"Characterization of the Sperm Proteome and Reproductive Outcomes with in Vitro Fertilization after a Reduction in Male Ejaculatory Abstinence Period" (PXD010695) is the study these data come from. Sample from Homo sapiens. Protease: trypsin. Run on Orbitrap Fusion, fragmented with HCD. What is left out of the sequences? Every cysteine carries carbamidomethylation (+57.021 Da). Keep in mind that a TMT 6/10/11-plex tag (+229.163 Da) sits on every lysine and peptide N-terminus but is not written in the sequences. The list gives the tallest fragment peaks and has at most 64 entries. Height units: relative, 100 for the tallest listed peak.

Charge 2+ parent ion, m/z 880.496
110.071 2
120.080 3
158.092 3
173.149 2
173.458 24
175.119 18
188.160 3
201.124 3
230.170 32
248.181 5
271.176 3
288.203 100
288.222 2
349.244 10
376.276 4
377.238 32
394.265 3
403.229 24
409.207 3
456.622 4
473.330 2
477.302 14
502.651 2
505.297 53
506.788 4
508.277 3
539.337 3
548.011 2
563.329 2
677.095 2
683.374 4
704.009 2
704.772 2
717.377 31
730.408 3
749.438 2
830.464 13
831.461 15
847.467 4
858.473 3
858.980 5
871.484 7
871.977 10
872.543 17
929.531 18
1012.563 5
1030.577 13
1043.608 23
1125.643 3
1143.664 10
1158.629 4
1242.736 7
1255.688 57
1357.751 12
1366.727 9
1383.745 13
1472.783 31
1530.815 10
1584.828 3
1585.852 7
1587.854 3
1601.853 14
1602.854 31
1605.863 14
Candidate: FQPDLVTIVDDLR
Posterior probability: 99%
Calculated mass: 1758.9719 Da | Organism: Homo sapiens | Residues the ladder does not order: none
Fragment assignments:
110.071 2 ?
120.080 3 imm(F)
158.092 3 y1-NH3
173.149 2 ?
173.458 24 ?
175.119 18 y1
188.160 3 ?
201.124 3 VT internal
230.170 32 intact tag
248.181 5 ?
271.176 3 y2-NH3
288.203 100 y2
288.222 2 ?
349.244 10 a1
376.276 4 ?
377.238 32 b1
394.265 3 ?
403.229 24 y3
409.207 3 ?
456.622 4 ?
473.330 2 ?
477.302 14 a2
502.651 2 ?
505.297 53 b2
506.788 4 ?
508.277 3 ?
539.337 3 ?
548.011 2 ?
563.329 2 ?
677.095 2 ?
683.374 4 y12-H2O(2+)
704.009 2 ?
704.772 2 ?
717.377 31 b4
730.408 3 y6
749.438 2 ?
830.464 13 b5
831.461 15 y7
847.467 4 ?
858.473 3 ?
858.980 5 ?
871.484 7 precursor-H2O(2+)
871.977 10 precursor-NH3(2+)
872.543 17 ?
929.531 18 b6
1012.563 5 b7-H2O
1030.577 13 b7
1043.608 23 y9
1125.643 3 b8-H2O
1143.664 10 b8
1158.629 4 y10
1242.736 7 b9
1255.688 57 y11
1357.751 12 b10
1366.727 9 y12-NH3
1383.745 13 y12
1472.783 31 b11
1530.815 10 ?
1584.828 3 ?
1585.852 7 b12
1587.854 3 ?
1601.853 14 ?
1602.854 31 ?
1605.863 14 ?